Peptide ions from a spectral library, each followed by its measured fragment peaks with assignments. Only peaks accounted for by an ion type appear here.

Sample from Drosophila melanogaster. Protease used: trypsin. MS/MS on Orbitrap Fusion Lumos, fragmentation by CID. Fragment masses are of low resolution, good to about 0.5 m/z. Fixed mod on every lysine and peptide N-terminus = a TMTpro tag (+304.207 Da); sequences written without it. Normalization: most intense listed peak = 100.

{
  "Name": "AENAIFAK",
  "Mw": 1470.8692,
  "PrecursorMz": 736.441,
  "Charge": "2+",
  "mz": [376.3,451.4,505.3,522.4,619.3,669.5,670.4,690.5,727.7,782.5,803.6,853.6,950.6,967.6,1021.6,1096.7],
  "int": [9.42,36.55,13.24,24.87,12.54,45.87,12.60,27.83,100.00,16.25,44.73,9.12,26.29,14.49,29.08,15.09],
  "ann": ["b1","y1","b2","y2","b3","y3","y3+i","b4","prec-H2O²⁺","y4","b5","y5","b6","y6","b7","y7"]
}
Confidence: very high, 99%

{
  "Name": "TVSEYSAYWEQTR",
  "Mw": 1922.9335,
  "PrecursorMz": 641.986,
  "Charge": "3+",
  "mz": [276.1,386.2,404.2,441.9,477.4,486.3,505.4,512.8,521.0,521.9,533.3,534.3,592.5,602.4,603.4,636.0,696.5,701.4,719.4,720.4,721.4,761.0,824.9,875.6,882.4,883.5,953.5,954.5,971.5,1040.5,1042.6,1043.5,1205.6,1206.6],
  "int": [9.94,4.26,21.42,15.22,38.87,16.61,4.49,100.00,9.90,33.50,38.23,3.85,5.08,7.89,63.72,15.10,46.53,9.27,60.55,14.82,24.72,32.20,6.71,44.68,47.44,14.89,13.96,3.85,6.44,6.49,22.12,7.69,25.02,6.04],
  "ann": ["y2","y3-H2O","y3","y6²⁺","y7²⁺ or a2","b6²⁺","b2","b7-H2O²⁺","y8²⁺","b7²⁺","y4","y4+i","b3","y9²⁺","b8²⁺","prec-H2O³⁺","b9²⁺","y5-H2O or y11-H2O²⁺","y5","y5+i","b4","b10²⁺","b11²⁺","b12²⁺","y6","y6+i","y7","y7+i","b6","y8","b7","b7+i","b8","b8+i"]
}
Confidence: very high, 99%